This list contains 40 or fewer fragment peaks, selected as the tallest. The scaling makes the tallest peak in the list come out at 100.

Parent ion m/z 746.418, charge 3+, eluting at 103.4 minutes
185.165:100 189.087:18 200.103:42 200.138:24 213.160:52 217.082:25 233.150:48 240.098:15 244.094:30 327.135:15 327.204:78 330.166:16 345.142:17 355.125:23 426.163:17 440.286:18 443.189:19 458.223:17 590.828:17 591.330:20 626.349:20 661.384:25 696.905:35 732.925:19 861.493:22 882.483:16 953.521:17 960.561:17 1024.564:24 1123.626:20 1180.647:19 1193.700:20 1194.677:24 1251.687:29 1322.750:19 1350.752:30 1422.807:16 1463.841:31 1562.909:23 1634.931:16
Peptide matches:
  LVNLYGLLHGLQAAVAQQDTL (probable)
Modifications: none
Chemical formula: C101H165N27O30
Theoretical neutral mass: 2236.2216 Da
Explained intensity: 58%
Backbone bonds with an ion: 9 of 20
Protein match: Rho guanine nucleotide exchange factor 2 (ARHGEF2, Q92974)
Position in protein: 742-762
Taxon: Homo sapiens
Neutral mass: 2236.232 Da
Order not fixed by the main ion series: L1-V2, Y5-L11, A16-D19, T20-L21
Interpreted peaks:
185.165 100 a2
189.087 18 internal DT-CO
200.103 42 internal QA
200.138 24 ?
213.160 52 b2
217.082 25 internal DT
233.150 48 y2
240.098 15 ?
244.094 30 internal QD
327.135 15 ?
327.204 78 b3
330.166 16 y3-H2O
345.142 17 internal QDT
355.125 23 ?
426.163 17 ?
440.286 18 b4
443.189 19 internal AQQD
458.223 17 y4-H2O
590.828 17 ?
591.330 20 ?
626.349 20 ?
661.384 25 b12^2+
696.905 35 b13^2+
732.925 19 ?
861.493 22 ?
882.483 16 ?
953.521 17 ?
960.561 17 ?
1024.564 24 ?
1123.626 20 ?
1180.647 19 ?
1193.700 20 b11
1194.677 24 ?
1251.687 29 ?
1322.750 19 ?
1350.752 30 ?
1422.807 16 ?
1463.841 31 b14
1562.909 23 b15
1634.931 16 ?

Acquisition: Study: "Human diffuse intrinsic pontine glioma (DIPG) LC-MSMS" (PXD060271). Sampled organism(s): Homo sapiens. Experimental condition: material: cells; extract: anti-Flag immunoprecipitation. Digestion: trypsin. The instrument was Q Exactive HF, and the fragmentation method was HCD.